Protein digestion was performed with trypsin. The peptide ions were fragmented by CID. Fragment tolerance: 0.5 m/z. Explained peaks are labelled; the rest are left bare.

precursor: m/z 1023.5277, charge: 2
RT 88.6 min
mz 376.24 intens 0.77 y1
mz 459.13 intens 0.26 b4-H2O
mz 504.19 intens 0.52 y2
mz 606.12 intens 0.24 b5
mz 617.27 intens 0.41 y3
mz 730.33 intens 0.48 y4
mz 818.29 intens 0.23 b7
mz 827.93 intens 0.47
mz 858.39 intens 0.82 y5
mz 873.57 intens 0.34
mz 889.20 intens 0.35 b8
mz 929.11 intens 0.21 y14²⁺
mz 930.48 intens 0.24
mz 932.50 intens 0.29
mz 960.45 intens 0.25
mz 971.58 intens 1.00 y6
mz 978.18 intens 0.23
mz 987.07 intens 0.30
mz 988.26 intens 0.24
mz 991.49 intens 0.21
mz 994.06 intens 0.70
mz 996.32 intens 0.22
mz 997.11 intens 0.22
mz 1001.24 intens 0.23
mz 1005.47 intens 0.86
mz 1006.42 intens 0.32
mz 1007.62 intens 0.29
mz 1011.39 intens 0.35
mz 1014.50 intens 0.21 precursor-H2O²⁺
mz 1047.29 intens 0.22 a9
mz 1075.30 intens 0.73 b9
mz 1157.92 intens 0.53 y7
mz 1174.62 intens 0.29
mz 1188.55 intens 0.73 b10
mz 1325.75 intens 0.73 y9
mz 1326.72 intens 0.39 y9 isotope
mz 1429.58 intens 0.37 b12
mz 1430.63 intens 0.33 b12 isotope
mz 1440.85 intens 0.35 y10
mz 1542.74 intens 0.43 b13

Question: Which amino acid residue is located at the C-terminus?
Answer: K, lysine.

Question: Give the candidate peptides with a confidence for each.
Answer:
#1 (ac)-M(ox)DTAEDPAWLQLLQK(tmt) | 99%